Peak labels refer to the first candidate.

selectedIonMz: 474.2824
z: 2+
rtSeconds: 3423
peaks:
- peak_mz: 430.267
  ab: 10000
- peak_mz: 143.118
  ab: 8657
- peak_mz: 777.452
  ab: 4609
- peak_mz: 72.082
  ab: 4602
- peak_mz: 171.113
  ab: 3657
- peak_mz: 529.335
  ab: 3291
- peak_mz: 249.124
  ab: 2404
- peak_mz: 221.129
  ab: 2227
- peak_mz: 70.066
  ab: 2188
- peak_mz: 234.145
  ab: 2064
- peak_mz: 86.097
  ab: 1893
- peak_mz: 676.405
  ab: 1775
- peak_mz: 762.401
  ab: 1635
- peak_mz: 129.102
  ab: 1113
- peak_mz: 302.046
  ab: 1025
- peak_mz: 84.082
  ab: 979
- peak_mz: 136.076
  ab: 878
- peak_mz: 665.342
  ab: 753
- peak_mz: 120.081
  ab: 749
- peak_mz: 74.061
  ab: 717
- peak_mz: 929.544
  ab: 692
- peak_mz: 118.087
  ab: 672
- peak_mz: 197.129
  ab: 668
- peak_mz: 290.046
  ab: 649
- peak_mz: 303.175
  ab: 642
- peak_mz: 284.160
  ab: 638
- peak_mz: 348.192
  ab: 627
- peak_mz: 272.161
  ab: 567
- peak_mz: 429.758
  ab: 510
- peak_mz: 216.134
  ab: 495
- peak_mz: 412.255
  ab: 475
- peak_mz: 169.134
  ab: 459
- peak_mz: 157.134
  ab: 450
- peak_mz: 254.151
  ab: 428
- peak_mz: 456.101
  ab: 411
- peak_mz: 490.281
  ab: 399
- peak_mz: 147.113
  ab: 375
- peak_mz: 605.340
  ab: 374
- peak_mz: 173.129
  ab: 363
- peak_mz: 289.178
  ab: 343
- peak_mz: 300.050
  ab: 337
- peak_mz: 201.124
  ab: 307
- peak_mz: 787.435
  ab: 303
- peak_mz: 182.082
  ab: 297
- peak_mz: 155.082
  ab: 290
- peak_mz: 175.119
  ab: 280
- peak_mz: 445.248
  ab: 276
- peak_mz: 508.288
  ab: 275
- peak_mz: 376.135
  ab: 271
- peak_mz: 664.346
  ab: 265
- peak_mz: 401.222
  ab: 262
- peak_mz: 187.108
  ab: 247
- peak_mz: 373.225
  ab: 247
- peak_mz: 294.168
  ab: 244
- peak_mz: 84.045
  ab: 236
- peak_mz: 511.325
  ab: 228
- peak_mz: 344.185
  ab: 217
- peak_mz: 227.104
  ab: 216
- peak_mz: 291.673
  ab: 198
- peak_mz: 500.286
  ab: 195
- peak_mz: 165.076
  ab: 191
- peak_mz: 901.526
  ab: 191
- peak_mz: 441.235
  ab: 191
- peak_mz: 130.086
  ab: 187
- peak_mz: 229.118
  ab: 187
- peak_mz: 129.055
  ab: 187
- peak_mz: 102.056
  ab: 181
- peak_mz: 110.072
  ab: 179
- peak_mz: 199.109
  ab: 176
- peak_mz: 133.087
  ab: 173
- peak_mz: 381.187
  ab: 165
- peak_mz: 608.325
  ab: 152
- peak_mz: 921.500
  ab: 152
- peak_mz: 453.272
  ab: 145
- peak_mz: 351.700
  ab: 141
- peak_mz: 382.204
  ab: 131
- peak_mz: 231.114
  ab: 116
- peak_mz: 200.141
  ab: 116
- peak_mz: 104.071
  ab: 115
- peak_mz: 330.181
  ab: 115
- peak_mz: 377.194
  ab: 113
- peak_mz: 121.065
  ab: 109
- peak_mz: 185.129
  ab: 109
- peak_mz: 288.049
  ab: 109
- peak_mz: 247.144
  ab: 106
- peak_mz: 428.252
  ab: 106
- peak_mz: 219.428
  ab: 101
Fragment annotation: 147.113 y1 | 234.145 y2 | 430.267 y4 | 529.335 y5 | 676.405 y6 | 777.452 y7 | 171.113 b2 | 272.161 b3 | 129.102 y1-H2O | 130.086 y1-NH3 | 216.134 y2-H2O | 412.255 y4-H2O | 511.325 y5-H2O | 429.758 y8-H2O(2+) | 254.151 b3-H2O | 401.222 b4-H2O | 500.286 b5-H2O | 143.118 a2 | 169.134 internal VP-CO | 173.129 internal VT-CO | 187.108 internal VS | 197.129 internal VP | 201.124 internal VT | 221.129 internal TF-CO | 231.114 internal TF-H2O | 247.144 internal FV | 249.124 internal TF | 284.160 internal PVS | 330.181 internal VTF-H2O | 348.192 internal VTF | 445.248 internal TFVP | 70.066 imm(P) | 72.082 imm(V) | 74.061 imm(T) | 84.082 imm(K-NH3) | 120.081 imm(F)
Top hit: AVTFVPVSK [confident, 99%]
Chemical formula: C45H74N10O12
Precursor error: +1.6 ppm
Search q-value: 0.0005
Observed mass: 946.550 Da

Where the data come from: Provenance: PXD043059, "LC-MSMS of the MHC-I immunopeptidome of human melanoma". Species sampled: Homo sapiens. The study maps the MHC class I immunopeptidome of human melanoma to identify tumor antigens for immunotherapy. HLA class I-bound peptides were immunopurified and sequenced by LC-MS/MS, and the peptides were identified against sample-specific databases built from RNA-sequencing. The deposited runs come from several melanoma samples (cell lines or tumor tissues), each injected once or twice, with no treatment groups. The sample: extract: MHC class I immunoprecipitated peptides. Protease treatment was omitted before the peptides were measured. Acquisition instrument: orbitrap.